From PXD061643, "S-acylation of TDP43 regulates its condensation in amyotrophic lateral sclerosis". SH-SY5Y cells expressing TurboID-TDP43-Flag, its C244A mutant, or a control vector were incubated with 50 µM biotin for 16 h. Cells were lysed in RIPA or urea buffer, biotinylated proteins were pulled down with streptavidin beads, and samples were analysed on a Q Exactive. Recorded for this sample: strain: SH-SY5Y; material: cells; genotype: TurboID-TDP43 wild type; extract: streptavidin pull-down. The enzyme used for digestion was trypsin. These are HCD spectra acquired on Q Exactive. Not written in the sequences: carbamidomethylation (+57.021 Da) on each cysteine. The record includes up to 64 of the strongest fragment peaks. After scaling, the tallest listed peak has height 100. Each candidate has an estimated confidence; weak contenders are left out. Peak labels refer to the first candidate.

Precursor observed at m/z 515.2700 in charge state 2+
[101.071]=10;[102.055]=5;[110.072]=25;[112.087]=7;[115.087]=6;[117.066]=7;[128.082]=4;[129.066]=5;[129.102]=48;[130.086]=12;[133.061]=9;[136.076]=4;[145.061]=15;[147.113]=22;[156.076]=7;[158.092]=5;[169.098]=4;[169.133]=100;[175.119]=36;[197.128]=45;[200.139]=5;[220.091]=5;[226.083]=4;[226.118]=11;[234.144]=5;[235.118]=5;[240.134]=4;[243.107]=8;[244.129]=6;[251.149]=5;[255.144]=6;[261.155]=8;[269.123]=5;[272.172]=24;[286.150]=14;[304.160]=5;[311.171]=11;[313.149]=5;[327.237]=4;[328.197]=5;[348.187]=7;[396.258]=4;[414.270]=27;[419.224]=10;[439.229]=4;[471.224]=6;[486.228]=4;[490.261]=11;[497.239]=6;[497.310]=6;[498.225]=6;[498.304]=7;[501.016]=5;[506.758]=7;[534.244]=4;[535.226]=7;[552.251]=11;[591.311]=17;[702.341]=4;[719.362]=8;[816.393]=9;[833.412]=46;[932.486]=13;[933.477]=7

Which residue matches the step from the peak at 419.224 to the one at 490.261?
Gap: 71.037 | Match: alanine (A) | Residue mass: 71.037

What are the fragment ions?
- y1+, 147.113
- y2+, 261.155
- y3+, 348.187
- y4+, 419.224
- y5+, 490.261
- y6+, 591.311
- y7+, 719.362
- y8+, 833.412
- y9+, 932.486
- b2+, 197.128
- b3+, 311.171
- b4+, 439.229
- y1-H2O+, 129.102
- y1-NH3+, 130.086
- y2-NH3+, 244.129
- y7-NH3+, 702.341
- y8-NH3+, 816.393
- a2+, 169.133
- parent-NH3++, 506.758
- NQ internal, 243.107
- Q immonium, 101.071

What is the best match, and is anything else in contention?
1. PVNQTAASNK, 99%

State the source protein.
Zinc finger CCCH domain-containing protein 14 (ZC3H14, Q6PJT7), residues 546 to 555.